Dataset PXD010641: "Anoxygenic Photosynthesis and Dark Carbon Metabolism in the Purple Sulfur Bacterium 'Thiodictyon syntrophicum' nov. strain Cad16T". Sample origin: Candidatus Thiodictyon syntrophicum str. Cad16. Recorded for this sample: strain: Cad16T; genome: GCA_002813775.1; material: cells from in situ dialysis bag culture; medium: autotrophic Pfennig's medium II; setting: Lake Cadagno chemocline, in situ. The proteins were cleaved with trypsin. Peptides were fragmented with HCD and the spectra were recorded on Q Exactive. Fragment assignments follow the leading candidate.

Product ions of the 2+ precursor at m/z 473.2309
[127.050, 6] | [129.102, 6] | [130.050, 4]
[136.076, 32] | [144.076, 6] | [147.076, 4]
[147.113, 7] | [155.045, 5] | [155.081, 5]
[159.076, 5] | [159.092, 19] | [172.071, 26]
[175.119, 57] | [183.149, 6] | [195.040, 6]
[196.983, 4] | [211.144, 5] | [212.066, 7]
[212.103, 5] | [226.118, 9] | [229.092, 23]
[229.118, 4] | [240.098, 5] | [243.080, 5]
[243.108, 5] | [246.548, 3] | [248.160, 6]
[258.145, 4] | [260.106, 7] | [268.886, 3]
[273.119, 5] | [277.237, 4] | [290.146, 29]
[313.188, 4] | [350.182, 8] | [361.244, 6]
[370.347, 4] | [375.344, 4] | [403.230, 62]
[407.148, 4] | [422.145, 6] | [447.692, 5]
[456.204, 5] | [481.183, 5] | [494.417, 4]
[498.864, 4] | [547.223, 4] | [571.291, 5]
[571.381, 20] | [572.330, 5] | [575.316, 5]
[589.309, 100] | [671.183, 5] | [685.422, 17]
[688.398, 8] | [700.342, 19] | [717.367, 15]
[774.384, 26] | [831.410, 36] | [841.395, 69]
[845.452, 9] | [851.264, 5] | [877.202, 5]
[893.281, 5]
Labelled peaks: 175.119 y1, 290.146 y2, 403.230 y3, 589.309 y4, 717.367 y5, 774.384 y6, 831.410 y7, 172.071 b2, 229.092 b3, 273.119 y2-NH3, 700.342 y5-NH3, 350.182 y5-H2O++, 155.045 b2-NH3, 212.066 b3-NH3, 144.076 a2, 229.118 LD internal, 243.108 GGQ internal, 159.092 imm. W
Match: NGGQWLDR
Conf.: firm, 99%
Mass error: +0.9 ppm | Source protein: Uroporphyrinogen decarboxylase (hemE, A0A2K8U868) | Residues: 251-258 | Stretches of unproven order: none